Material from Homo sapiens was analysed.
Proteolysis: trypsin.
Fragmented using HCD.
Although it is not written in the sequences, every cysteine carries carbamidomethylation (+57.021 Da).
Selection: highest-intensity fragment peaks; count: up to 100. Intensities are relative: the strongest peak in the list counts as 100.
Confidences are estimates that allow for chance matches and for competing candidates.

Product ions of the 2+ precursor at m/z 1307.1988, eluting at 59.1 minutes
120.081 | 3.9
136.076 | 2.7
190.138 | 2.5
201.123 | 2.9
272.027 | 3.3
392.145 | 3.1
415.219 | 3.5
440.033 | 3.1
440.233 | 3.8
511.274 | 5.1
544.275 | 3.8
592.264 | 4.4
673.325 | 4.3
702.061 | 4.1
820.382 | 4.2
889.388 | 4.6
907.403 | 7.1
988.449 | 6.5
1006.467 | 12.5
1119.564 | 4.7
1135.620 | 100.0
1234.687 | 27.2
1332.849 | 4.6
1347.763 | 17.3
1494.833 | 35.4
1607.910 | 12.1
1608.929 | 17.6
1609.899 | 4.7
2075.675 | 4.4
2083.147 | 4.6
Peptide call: TVVDFETDVLFLVPTEIALAQHR
Reliability: 90%
Other possibilities: nothing close
Elemental formula: C120H189N29O36 | Calculated mass: 2612.3850 Da | Bond coverage: 10 of 22 | Protein: Bile salt-activated lipase (CEL, P19835) | Residues: 403-425 | Observed mass: 2612.383 Da | Residues the ladder does not order: T1-V2, V3-D4, F5-D8, P14-L19, Q21-R23
Peak annotations: {"y3": 440.233, "y4": 511.274, "y10": 1135.620, "y11": 1234.687, "y12": 1347.763, "y13": 1494.833, "y14": 1607.910, "b2": 201.123, "b4": 415.219, "b8": 907.403, "b9": 1006.467, "b10": 1119.564, "b5-H2O": 544.275, "b6-H2O": 673.325, "b8-H2O": 889.388, "b9-H2O": 988.449, "int. DFE": 392.145, "imm. F": 120.081}